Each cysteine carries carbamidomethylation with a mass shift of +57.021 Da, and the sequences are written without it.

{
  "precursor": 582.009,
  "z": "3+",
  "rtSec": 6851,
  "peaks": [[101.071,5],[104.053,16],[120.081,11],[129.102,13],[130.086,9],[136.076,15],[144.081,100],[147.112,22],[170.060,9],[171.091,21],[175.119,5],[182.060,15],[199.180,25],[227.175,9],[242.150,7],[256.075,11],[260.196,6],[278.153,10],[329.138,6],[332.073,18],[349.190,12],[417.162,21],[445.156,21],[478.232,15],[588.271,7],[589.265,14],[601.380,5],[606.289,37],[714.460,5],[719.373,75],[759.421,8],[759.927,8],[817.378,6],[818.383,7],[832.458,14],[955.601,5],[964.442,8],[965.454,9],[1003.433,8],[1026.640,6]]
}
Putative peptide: LLDFTQAQLLQGLRK
Chance of being right: 90%
Modified residues: none | Molecular formula: C79H134N22O22 | Matched intensity: 21% | Neutral mass: 1743.005 Da | Order not shown by the fragments: D3-Q6, Q8-L9, Q11-R14
Ions assigned:
m/z 147.112: y1
m/z 601.380: y5
m/z 714.460: y6
m/z 955.601: y8
m/z 1026.640: y9
m/z 759.421: y13++
m/z 227.175: b2
m/z 129.102: y1-H2O
m/z 130.086: y1-NH3
m/z 199.180: a2
m/z 101.071: imm Q
m/z 120.081: imm F
m/z 759.927: y13++ iso1

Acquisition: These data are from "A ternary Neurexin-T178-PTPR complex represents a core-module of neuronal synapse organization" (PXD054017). Organisms in this study: Mus musculus and Rattus norvegicus. Sample details: material: brain membrane fraction; treatment: none (input membranes); method: Q Exactive HF-X, HCD top25. For digestion, trypsin was used. Fragment ions were generated by HCD.